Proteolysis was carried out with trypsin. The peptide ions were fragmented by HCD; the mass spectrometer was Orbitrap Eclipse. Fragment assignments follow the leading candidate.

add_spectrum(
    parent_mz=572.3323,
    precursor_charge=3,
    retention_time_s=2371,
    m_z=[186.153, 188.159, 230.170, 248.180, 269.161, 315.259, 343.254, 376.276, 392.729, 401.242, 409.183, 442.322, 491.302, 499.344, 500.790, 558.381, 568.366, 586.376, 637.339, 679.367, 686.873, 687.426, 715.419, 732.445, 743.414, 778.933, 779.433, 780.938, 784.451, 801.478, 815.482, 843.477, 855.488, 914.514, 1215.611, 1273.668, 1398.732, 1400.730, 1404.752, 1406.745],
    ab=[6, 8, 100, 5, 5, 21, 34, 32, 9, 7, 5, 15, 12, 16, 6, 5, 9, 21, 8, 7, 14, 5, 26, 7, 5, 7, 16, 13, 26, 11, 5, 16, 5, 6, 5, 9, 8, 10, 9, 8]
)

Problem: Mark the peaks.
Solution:
- y1 +K(tmt), 376.28
- y2 +D, 491.30
- y5 +PGR, 801.48
- y5^2+, 401.24
- y7^2+ +QA, 500.79
- y10 +GSE, 1273.67
- y10^2+, 637.34
- y11^2+ +V, 686.87
- b1 +(tmt)-L, 343.25
- b2 +V, 442.32
- b3 +G, 499.34
- b4 +S, 586.38
- b5 +E, 715.42
- b6 +Q, 843.48
- b7 +A, 914.51
- y5-NH3, 784.45
- y5-NH3^2+, 392.73
- y6-NH3, 855.49
- b4-H2O, 568.37
- a1, 315.26
- a4, 558.38
- a5, 687.43
- a6, 815.48
- intact tag, 230.17

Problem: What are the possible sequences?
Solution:
* (tmt)-LVGSEQAPGRDK(tmt) 99%

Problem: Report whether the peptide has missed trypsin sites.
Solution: 1 missed, following R10.

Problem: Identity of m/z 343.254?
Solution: The annotation at m/z 343.254 is b1, which stands for the first residue (L), charge 1+.